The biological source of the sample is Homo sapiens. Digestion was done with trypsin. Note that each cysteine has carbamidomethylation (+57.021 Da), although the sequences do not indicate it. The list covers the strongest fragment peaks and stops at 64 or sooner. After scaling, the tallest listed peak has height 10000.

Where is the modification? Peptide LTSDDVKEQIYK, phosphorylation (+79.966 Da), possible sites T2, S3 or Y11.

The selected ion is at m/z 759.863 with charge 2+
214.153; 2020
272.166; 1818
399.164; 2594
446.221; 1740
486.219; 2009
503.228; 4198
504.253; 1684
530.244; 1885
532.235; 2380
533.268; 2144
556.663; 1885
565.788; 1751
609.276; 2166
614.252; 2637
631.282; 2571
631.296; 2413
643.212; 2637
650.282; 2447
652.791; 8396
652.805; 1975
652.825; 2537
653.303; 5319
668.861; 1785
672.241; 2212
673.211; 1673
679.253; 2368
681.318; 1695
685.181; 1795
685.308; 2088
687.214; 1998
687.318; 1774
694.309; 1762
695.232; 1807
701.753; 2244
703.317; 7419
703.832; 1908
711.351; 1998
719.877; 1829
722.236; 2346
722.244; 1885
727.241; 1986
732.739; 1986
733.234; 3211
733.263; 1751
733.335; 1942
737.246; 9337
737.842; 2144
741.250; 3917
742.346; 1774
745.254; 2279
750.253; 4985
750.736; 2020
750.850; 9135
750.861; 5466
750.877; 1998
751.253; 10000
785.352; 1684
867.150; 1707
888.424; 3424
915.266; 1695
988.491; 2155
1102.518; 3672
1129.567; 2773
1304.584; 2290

When tested against y3 at 503.228, b8 at 888.424 and y8 at 1102.518, the placement at Y11 holds and the placement at S3 does not. Localization to Y11 is in line with y3 at 503.228, y10++ at 652.791 and y8 at 1102.518; localization to T2 is not. The modification is assigned to Y11: LTSDDVKEQIY(ph)K.

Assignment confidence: 99%
Matched peaks: y3 at 503.228 | y4 at 631.282 | y8 at 1102.518 | y9++ at 609.276 | y10 at 1304.584 | y10++ at 652.791 | y11++ at 703.317 | b5 at 532.235 | b6 at 631.296 | b8 at 888.424 | b10 at 1129.567 | y4-NH3 at 614.252 | y11-H2O++ at 694.309 | p-H2O++ at 750.850